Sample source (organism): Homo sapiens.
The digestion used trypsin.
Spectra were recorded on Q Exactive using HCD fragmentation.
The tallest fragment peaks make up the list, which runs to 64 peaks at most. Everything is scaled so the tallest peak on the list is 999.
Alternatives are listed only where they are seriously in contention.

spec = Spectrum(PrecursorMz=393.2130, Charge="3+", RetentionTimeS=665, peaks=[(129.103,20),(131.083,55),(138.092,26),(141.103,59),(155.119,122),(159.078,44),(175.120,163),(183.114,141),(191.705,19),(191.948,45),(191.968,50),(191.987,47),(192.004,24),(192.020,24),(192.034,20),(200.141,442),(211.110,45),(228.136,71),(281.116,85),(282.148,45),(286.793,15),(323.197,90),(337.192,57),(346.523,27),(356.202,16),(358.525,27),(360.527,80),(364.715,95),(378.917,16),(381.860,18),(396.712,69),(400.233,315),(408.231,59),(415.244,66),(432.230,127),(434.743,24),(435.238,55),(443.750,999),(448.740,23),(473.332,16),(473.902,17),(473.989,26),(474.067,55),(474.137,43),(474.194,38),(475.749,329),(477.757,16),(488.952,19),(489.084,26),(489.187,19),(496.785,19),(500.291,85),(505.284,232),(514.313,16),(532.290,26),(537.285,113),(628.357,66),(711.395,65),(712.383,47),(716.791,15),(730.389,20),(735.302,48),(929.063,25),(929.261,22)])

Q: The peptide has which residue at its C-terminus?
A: R (arginine).

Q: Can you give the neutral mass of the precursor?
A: Taking the proton mass 1.00728 off the m/z and then multiplying by 3 gives 1176.617 Da.

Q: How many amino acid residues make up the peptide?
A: The peptide has 10 residues.

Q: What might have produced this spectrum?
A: NLSAM(ox)NVTRR - confident, 99%

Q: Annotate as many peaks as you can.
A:
mz,ion
443.75,y8-CH4SO²⁺
200.14,a2
475.75,y8²⁺
400.23,y7-CH4SO²⁺
175.12,y1
432.23,y7²⁺
364.72,y6-CH4SO²⁺
323.20,y5²⁺
500.29,y9-CH4SO²⁺
228.14,b2
396.71,y6²⁺
415.24,y3-NH3
628.36,y5-NH3
211.11,b2-NH3
532.29,y9²⁺
514.31,y4-NH3

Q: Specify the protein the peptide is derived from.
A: Structure-specific endonuclease subunit SLX4 (SLX4, Q8IY92), residues 302 to 311.

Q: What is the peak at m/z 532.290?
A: m/z 532.290 is y9²⁺: the last 9 residues (LSAMNVTRR), charge 2+.

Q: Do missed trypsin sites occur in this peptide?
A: 1 found, after R9.